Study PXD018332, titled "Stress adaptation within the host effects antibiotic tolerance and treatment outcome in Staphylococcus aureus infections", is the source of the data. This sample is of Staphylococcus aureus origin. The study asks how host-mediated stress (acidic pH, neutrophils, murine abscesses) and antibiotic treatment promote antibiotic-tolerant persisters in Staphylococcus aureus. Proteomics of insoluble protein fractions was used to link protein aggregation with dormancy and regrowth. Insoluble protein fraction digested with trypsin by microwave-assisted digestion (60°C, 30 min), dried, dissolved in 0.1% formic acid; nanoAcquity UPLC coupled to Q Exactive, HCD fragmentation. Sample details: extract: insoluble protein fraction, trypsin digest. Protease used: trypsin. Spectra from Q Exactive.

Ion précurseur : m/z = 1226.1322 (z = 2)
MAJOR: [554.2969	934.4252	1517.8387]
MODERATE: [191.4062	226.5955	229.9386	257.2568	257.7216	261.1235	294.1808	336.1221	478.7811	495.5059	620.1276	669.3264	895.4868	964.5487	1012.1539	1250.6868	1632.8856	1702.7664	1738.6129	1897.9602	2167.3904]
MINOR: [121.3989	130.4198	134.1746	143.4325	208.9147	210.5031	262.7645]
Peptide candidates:
1. IKDAYDNNPGLQNLLLDPYFK (0.90)
Modifications: none
Elemental formula: C113H171N27O34
Monoisotopic mass: 2450.2482 Da
Precursor error: +0.7 ppm
Backbone bonds with an ion: 6 of 20
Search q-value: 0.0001
Protein: 6-phosphogluconate dehydrogenase, decarboxylating (gnd, Q931R3)
Order taken from the database: I1-N8, P9-L11, Q12-L14, P18-Y19, F20-K21
Peak assignments: 294.18: y2, 554.30: y4, 669.33: y5, 895.49: y7, 1250.69: y10, 1517.84: y13, 934.43: b8, 1897.96: b17, 261.12: internal PY